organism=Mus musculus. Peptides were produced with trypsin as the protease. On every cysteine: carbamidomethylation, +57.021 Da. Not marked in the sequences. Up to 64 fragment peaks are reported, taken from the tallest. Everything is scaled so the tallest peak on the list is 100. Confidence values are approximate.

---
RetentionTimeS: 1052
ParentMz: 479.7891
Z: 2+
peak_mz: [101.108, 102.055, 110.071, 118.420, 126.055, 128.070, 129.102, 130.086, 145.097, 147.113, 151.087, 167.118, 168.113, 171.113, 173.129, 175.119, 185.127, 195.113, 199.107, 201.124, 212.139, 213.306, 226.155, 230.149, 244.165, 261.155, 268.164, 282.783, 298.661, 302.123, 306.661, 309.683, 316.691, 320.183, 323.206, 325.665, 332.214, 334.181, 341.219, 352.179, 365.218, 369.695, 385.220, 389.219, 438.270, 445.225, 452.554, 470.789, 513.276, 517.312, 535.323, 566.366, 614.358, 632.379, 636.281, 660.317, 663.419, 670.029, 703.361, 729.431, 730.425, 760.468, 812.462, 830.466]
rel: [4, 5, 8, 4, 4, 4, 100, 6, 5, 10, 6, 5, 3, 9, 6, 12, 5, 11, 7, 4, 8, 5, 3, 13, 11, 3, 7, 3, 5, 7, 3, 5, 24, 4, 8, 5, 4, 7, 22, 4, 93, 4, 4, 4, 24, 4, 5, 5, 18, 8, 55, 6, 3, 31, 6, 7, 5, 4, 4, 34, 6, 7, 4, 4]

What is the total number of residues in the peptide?
It has 9 residues.

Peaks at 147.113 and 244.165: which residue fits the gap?
Delta = 97.052; match: proline (P) (residue mass 97.053).

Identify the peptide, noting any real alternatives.
KTPPPPPPK
Conf.: 99%

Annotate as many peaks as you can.
mz,ion
101.11,a1+
129.10,y1-H2O+
130.09,y1-NH3+
147.11,y1+
167.12,internal PP-CO
171.11,internal TP-CO
195.11,internal PP
199.11,internal TP
212.14,b2-H2O+
226.16,y2-H2O+
230.15,b2+
244.17,y2+
261.16,b5++
268.16,y5++
309.68,b6++
316.69,y6++
323.21,y3-H2O+
341.22,y3+
365.22,y7++
389.22,internal PPPP
438.27,y4+
470.79,prec-H2O++
535.32,y5+
632.38,y6+
729.43,y7+
812.46,b8+
830.47,y8+